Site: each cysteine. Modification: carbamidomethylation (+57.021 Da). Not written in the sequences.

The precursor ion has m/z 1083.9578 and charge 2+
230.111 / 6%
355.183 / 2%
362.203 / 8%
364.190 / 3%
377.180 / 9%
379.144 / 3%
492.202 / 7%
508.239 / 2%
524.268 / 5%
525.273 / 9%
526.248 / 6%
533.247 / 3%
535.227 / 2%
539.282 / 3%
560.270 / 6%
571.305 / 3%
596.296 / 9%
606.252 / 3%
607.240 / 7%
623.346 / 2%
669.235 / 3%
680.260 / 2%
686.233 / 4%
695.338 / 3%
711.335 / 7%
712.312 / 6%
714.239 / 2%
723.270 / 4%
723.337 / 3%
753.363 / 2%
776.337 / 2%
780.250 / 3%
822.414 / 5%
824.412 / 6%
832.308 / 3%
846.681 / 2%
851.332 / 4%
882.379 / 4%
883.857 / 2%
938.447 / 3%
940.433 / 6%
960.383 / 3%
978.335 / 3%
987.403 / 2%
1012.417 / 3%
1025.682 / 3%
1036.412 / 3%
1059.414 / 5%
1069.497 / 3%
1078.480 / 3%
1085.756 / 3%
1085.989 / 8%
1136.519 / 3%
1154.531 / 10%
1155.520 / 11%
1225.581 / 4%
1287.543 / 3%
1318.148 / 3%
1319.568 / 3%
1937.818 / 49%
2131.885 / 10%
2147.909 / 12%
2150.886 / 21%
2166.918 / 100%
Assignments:
- 362.203: y3
- 525.273: y4
- 596.296: y5
- 711.335: y6
- 824.412: y7
- 1154.531: y10
- 1937.818: y16
- 230.111: b2
- 377.180: b3
- 492.202: b4
- 606.252: b5
- 508.239: y4-NH3
- 1136.519: y10-H2O
- 960.383: y16-H2O^2
- 832.308: b7-H2O
- 2166.918: parent
Peptide: TQFN[Deamidated]NN[Deamidated]EYSQDLDAYNTK (55%); alternatively TQFN[Deamidated]N[Deamidated]NEYSQDLDAYNTK (25%); alternatively TQFNN[Deamidated]N[Deamidated]EYSQDLDAYNTK (10%)
Protein: Apolipoprotein B-100 (APOB, P04114) | Position in protein: 1985-2002 | Neutral mass: 2165.901 Da

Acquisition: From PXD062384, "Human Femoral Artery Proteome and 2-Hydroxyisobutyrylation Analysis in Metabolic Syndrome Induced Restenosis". Sample species: Homo sapiens. Proteins were proteolysed with trypsin. Spectra from timsTOF Pro. Fragment peaks have been charge-reduced to 1+ wherever their charge could be determined.